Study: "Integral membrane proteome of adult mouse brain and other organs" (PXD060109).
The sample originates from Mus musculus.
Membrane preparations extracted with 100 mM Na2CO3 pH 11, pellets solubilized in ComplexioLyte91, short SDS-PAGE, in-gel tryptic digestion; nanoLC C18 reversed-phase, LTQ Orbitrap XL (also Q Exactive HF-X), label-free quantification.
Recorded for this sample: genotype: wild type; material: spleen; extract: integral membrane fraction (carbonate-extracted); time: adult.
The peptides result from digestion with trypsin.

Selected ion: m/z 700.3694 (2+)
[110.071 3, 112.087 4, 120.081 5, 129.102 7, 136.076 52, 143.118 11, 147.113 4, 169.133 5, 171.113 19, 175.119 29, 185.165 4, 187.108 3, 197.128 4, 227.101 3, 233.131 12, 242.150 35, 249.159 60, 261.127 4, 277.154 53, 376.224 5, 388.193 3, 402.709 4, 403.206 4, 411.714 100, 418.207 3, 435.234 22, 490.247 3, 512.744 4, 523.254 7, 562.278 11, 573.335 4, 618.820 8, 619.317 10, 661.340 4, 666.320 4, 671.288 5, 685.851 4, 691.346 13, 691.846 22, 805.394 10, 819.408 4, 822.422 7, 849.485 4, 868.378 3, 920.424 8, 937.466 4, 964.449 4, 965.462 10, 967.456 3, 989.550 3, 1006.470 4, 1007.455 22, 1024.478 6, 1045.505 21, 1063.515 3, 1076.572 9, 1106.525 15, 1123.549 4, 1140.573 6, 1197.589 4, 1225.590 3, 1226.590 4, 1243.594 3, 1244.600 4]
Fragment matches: y1 147.113; y4 490.247; y7 819.408; y9 1045.505; y9++ 523.254; b2 171.113; b3 242.150; y1-H2O 129.102; y10-H2O 1140.573; a2 143.118
Best match: GIALPETVEDVEK (99%)
Modifications: none
Formula: C61H102N14O23
Calculated mass: 1398.7242 Da
Mass error: +0.0 ppm
From protein: Solute carrier family 22 member 3 (Slc22a3, Q9WTW5)
Taxon: Mus musculus
Measured neutral mass: 1398.724 Da
Residues whose order the peaks leave open: G1-I2, P5-E6, T7-E9, D10-E12